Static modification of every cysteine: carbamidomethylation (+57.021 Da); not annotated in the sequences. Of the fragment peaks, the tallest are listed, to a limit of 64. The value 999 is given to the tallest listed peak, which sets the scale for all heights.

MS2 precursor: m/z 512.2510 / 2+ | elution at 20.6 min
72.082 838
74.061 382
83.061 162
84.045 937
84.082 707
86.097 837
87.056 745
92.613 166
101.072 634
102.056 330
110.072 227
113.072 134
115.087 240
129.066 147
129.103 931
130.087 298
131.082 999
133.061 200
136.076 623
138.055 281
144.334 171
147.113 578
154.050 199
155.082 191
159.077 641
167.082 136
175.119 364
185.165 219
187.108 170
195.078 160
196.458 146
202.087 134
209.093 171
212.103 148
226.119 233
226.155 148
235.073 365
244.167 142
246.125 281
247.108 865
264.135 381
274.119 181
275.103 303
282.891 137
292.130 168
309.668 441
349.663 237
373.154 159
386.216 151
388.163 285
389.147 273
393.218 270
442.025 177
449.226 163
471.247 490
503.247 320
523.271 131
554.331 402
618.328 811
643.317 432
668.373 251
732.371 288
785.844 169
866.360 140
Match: QYNPQM(+15.99)VK (99%)
Modified residues: oxidation on M6
Formula: C44H70N12O14S
Error: +1.9 ppm
Bonds covered: 4 of 7
Protein match: Hypoxanthine phosphoribosyltransferase (HPRT1, A0A671X354)
Position in protein: 154-161
Ion assignments: 147.113 y1 | 393.218 y3 | 618.328 y5 | 309.668 y5(2+) | 732.371 y6 | 292.130 b2 | 129.103 y1-H2O | 130.087 y1-NH3 | 554.331 y5-CH4SO | 668.373 y6-CH4SO | 274.119 b2-H2O | 275.103 b2-NH3 | 388.163 b3-H2O | 389.147 b3-NH3 | 101.072 a1 | 264.135 a2 | 503.247 p-H2O(2+) | 373.154 internal PQM(+15.99) | 72.082 imm. V | 84.045 imm. Q-NH3 | 84.082 imm. K-NH3 | 87.056 imm. N | 136.076 imm. Y

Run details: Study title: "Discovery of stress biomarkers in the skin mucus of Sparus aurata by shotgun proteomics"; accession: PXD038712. Organism of origin: Sparus aurata. Recorded for this sample: material: skin mucus; treatment: hypoxia. Digestion of the proteins employed trypsin. Mass spectrometer used: Q Exactive.